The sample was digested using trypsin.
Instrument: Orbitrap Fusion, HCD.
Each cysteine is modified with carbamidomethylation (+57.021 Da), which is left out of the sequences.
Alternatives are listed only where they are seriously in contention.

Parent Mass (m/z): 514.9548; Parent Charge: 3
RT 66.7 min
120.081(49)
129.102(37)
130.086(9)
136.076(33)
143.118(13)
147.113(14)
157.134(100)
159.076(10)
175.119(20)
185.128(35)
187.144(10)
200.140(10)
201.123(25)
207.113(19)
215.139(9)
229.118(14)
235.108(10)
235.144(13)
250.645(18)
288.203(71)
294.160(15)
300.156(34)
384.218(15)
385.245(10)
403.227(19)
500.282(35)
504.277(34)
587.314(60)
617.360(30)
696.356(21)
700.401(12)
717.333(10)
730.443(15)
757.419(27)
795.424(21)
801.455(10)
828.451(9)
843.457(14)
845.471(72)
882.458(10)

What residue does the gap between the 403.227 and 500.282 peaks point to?
The step is 97.055; proline (P) has residue mass 97.053 and matches it.

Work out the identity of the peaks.
y1 +R (175.119), y2 +I (288.203), y3 +D (403.227), y4 +P (500.282), y4^2 (250.645), y5 +S (587.314), y5^2 (294.160), y6 +I (700.401), y7 +G (757.419), b2 +AK (200.140), b9 (843.457)

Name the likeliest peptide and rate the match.
  AKETLAATGISPDIR: 99%

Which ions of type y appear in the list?
y1, y2, y3, y4, y5, y6 and y7.

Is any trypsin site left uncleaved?
The peptide has 1, after K2.

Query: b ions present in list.
b2 and b9.